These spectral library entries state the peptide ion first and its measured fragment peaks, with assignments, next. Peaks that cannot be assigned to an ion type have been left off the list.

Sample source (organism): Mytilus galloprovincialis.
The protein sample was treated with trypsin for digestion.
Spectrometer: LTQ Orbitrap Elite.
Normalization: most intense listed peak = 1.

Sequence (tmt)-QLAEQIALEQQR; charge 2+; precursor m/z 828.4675
101.0702, 0.121 [Imm-Q]
158.0922, 0.092 [y1-NH3]
175.1187, 0.424 [y1]
230.1700, 1.000 [cleaved tag]
286.1506, 0.130 [y2-NH3]
303.1772, 0.119 [y2]
313.1870, 0.093 [QIA internal]
314.1703, 0.079 [LAE internal]
329.1449, 0.166 [AEQ internal]
330.2333, 0.459 [a1]
358.2285, 0.807 [b1]
371.1916, 0.069 [EQI internal]
414.2100, 0.073 [y3-NH3]
431.2359, 0.259 [y3]
442.2287, 0.245 [LAEQ internal]
443.3170, 0.132 [a2]
471.3121, 0.339 [b2]
542.3495, 0.343 [b3]
560.2765, 0.065 [y4]
671.3915, 0.470 [b4]
673.3625, 0.080 [y5]
744.3982, 0.138 [y6]
771.4549, 0.136 [a5]
799.4504, 0.745 [b5]
857.4828, 0.116 [y7]
912.5345, 0.221 [b6]
983.5687, 0.274 [b7]
985.5411, 0.291 [y8]
1114.5861, 0.143 [y9]
1185.6211, 0.339 [y10]
1298.7034, 0.311 [y11]
1655.9233, 0.248 [precursor]
Confidence: confident

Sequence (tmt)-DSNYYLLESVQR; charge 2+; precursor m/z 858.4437
158.0927, 0.076 [y1-NH3]
175.1188, 0.609 [y1]
230.1698, 0.604 [cleaved tag]
286.1507, 0.276 [y2-NH3]
303.1777, 0.130 [y2]
312.1557, 0.072 [LES-H2O internal]
330.1660, 0.068 [LES internal]
345.1968, 0.365 [b1]
365.1446, 0.151 [SNY internal]
402.2456, 0.058 [y3]
404.2347, 0.158 [a2]
432.2271, 0.172 [b2]
440.2186, 0.065 [YYL internal]
441.1765, 0.061 [NYY internal]
489.2778, 0.508 [y4]
518.2770, 0.224 [a3]
546.2708, 0.539 [b3]
618.3191, 0.095 [y5]
681.3396, 0.494 [a4]
709.3341, 0.958 [b4]
731.4054, 0.082 [y6]
844.4015, 0.228 [a5]
844.4860, 0.163 [y7]
855.3716, 0.067 [b5-NH3]
872.3978, 1.000 [b5]
985.4799, 0.663 [b6]
1007.5502, 0.178 [y8]
1098.5618, 0.149 [b7]
1170.6102, 0.174 [y9]
1227.6138, 0.060 [b8]
1284.6521, 0.079 [y10]
1296.6222, 0.075 [b9-H2O]
1314.6349, 0.081 [b9]
1371.6863, 0.522 [y11]
1715.8752, 0.216 [precursor]
Confidence: confident

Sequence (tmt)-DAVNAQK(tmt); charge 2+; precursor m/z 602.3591
230.1703, 1.000 [cleaved tag]
345.1976, 0.477 [b1]
376.2763, 0.260 [y1]
388.2395, 0.249 [a2]
416.2344, 0.425 [b2]
487.3084, 0.134 [a3]
504.3344, 0.151 [y2]
515.3030, 0.260 [b3]
575.3712, 0.133 [y3]
629.3459, 0.315 [b4]
672.3867, 0.099 [y4-NH3]
689.4137, 0.199 [y4]
700.3838, 0.215 [b5]
788.4821, 0.069 [y5]
828.4445, 0.068 [b6]
859.5220, 0.051 [y6]
Confidence: confident